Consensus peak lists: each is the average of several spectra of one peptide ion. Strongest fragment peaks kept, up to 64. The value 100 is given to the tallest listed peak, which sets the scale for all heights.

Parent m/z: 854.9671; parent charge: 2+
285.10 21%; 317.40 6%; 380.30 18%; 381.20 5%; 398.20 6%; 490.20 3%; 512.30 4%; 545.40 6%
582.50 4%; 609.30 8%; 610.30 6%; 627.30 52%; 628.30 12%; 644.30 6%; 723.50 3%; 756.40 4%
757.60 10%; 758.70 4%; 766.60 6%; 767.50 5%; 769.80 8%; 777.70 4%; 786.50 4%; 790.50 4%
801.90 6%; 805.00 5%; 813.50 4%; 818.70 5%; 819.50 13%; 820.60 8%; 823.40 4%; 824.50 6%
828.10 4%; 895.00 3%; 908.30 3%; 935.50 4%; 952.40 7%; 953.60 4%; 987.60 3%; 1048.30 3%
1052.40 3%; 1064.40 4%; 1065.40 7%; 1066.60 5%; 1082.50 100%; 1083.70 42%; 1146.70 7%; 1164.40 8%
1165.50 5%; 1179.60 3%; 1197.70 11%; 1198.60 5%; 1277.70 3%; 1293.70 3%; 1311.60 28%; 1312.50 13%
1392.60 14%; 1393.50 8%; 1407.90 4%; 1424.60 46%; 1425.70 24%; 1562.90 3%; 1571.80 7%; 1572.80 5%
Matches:
#1 HFINDPEVLVLDGLK - 99%
Modified residues: none
Calculated monoisotopic mass: 1707.9196 Da
Explained intensity: 79%
Cleavages seen: 11 of 14
From protein: Dihydroxyacetone kinase 1 (dak1, O13902)
Location: 4-18
Organism: Schizosaccharomyces pombe
Labelled peaks:
b2+: 285.10
b3-H2O+: 380.30
b3-H2O+ isotope: 381.20
b3+: 398.20
b4+: 512.30
y5+: 545.40
b5-H2O+: 609.30
b5+: 627.30
b5+ isotope: 628.30
y6+: 644.30
y7+: 757.60
y7+ isotope: 758.70
y14++: 786.50
b8+: 952.40
b8+ isotope: 953.60
b9-NH3+: 1048.30
b9+: 1065.40
b9+ isotope: 1066.60
y10+: 1082.50
y10+ isotope: 1083.70
b10-H2O+: 1146.70
b10+: 1164.40
b10+ isotope: 1165.50
y11-H2O+: 1179.60
y11+: 1197.70
y11+ isotope: 1198.60
b11+: 1277.70
y12-H2O+: 1293.70
y12+: 1311.60
y12+ isotope: 1312.50
b12+: 1392.60
b12+ isotope: 1393.50
y13+: 1424.60
y13+ isotope: 1425.70
b14+: 1562.90
y14+: 1571.80
y14+ isotope: 1572.80

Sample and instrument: The sample was prepared from Schizosaccharomyces pombe. The data were collected using CID fragmentation. The fragment scans are low resolution (about ±0.5 m/z).